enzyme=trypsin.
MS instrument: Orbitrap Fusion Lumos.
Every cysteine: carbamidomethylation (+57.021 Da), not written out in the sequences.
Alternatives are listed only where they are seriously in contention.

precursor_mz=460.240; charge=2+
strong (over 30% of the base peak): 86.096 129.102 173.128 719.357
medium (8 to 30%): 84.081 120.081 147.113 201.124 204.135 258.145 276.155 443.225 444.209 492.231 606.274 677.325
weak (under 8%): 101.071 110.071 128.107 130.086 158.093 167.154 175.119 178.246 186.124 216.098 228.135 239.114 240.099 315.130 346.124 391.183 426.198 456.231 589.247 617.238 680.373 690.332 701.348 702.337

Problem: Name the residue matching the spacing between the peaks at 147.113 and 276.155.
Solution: Spacing 129.042 -> glutamate (E), residue mass 129.043.

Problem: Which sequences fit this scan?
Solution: SIINTDEK
Confidence: confident, 99%

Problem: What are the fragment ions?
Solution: 147.113 y(1), 276.155 y(2), 391.183 y(3), 492.231 y(4), 606.274 y(5), 719.357 y(6), 201.124 b(2), 129.102 y(1)-H2O, 130.086 y(1)-NH3, 258.145 y(2)-H2O, 589.247 y(5)-NH3, 701.348 y(6)-H2O, 702.337 y(6)-NH3, 173.128 a(2), 216.098 internal-NT, 228.135 internal-IN, 346.124 internal-TDE, 444.209 internal-INTD, 84.081 imm. K-NH3, 86.096 imm. L/I

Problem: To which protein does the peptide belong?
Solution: Peptidase M16 (CUC04_10990, A0A2G9IDH9), residues 452 to 459; number of other genes with the same peptide: 12.

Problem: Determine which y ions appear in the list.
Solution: y1, y2, y3, y4, y5 and y6.

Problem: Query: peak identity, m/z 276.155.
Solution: m/z 276.155 = y(2); the last 2 residues (EK), charge 1+.